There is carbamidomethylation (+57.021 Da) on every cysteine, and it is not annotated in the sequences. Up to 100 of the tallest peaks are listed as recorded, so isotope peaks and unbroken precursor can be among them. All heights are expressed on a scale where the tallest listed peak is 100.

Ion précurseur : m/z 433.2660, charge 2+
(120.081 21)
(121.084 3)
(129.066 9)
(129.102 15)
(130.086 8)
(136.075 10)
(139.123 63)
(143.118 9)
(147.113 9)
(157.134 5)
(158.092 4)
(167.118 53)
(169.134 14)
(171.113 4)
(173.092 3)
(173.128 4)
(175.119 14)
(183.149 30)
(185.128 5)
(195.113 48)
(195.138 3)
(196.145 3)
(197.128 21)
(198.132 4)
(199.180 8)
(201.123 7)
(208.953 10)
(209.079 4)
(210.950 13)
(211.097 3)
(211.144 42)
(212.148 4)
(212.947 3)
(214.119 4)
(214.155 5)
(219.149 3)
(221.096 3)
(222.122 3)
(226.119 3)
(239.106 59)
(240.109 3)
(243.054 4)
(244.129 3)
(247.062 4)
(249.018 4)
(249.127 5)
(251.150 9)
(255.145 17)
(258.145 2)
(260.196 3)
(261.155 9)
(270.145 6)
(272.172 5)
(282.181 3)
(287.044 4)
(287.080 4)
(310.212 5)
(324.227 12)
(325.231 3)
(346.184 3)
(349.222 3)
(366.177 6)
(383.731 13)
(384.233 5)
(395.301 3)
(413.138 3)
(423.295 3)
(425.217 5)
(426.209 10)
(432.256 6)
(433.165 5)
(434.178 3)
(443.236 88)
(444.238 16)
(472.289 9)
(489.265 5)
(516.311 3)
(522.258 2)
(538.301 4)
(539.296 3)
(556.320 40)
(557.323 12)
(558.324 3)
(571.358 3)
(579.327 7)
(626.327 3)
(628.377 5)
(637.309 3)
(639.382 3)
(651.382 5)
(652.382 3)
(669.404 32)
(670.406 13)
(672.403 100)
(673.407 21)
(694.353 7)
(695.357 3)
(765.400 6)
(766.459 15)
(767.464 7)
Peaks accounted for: y1 = 175.119, y3 = 346.184, y4 = 443.236, y4 2+ = 222.122, y5 = 556.320, y6 = 669.404, y7 = 766.459, y7 2+ = 383.731, b2 = 197.128, b3 = 310.212, b4 = 423.295, y1-NH3 = 158.092, y4-NH3 = 426.209, y5-NH3 = 539.296, a2 = 169.134, a4 = 395.301, internal PLL = 324.227, b2 isotope = 198.132, internal PLL isotope = 325.231, y7 2+ isotope = 384.233, y4 isotope = 444.238, y5 isotope = 557.323, y5 2nd isotope = 558.324, y6 isotope = 670.406, y7 isotope = 767.464
Plausible peptides: {"VPLLPGNR": "99%"}
Mods: none; Chemical formula: C39H68N12O10; Share of listed intensity explained: 30%; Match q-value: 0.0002; From protein: DNA-dependent protein kinase catalytic subunit (PRKDC, P78527); Residues: 1195-1202; Organism: Homo sapiens; Observed mass: 864.517 Da; Order taken from the database: G6-N7

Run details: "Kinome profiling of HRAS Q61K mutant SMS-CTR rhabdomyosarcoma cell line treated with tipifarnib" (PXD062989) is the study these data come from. Source species: Homo sapiens. Conditions of this sample: strain: SMS-CTR; material: rhabdomyosarcoma cell line; genotype: HRAS Q61K mutant; extract: multiplexed kinase inhibitor bead enrichment. Digest: trypsin. MS/MS on Q Exactive HF, fragmentation by HCD.